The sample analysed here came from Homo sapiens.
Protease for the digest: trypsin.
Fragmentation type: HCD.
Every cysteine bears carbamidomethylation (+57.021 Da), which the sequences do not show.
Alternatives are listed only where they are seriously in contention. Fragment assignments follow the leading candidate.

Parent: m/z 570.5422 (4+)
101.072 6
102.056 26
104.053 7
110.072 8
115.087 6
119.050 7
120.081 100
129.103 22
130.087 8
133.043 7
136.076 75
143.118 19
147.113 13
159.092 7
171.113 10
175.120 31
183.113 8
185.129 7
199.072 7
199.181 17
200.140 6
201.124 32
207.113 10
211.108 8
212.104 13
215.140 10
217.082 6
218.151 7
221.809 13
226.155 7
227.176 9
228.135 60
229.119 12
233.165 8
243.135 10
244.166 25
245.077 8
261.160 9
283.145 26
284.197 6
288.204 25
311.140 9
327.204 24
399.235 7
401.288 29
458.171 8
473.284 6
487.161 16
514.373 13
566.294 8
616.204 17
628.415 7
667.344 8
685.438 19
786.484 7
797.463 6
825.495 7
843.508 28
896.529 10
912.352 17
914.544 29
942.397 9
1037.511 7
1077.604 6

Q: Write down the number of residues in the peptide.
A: Its length is 20 residues.

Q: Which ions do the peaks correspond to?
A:
- imm Q, 101.072
- imm E, 102.056
- imm F, 120.081
- imm C(cam), 133.043
- imm Y, 136.076
- y1, 175.120
- int. LL-CO, 199.181
- a2, 200.140
- b2-NH3, 211.108
- int. PN, 212.104
- int. EI-CO, 215.140
- int. DE-CO, 217.082
- int. LL, 227.176
- b2, 228.135
- int. IF-CO, 233.165
- int. EI, 243.135
- int. DE, 245.077
- int. IF, 261.160
- int. FY-CO, 283.145
- y2, 288.204
- int. FY, 311.140
- b3, 327.204
- y3, 401.288
- int. PNCD, 487.161
- y4, 514.373
- p-NH3^4, 566.294
- int. PNCDE, 616.204
- y5, 628.415
- y6, 685.438
- y7, 786.484
- y8-H2O, 825.495
- y8, 843.508
- y9-H2O, 896.529
- y9, 914.544
- b8, 942.397
- y10, 1077.604

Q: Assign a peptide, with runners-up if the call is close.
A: {"VQVPNCDEIFYAGTGNLLLR": "secure, 99%"}

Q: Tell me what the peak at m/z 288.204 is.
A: The ion y2 accounts for m/z 288.204: the last 2 residues (LR), charge 1+.

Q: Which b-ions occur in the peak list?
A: b2, b3 and b8.

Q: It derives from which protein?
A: Coatomer subunit alpha (COPA, P53621), residues 448 to 467.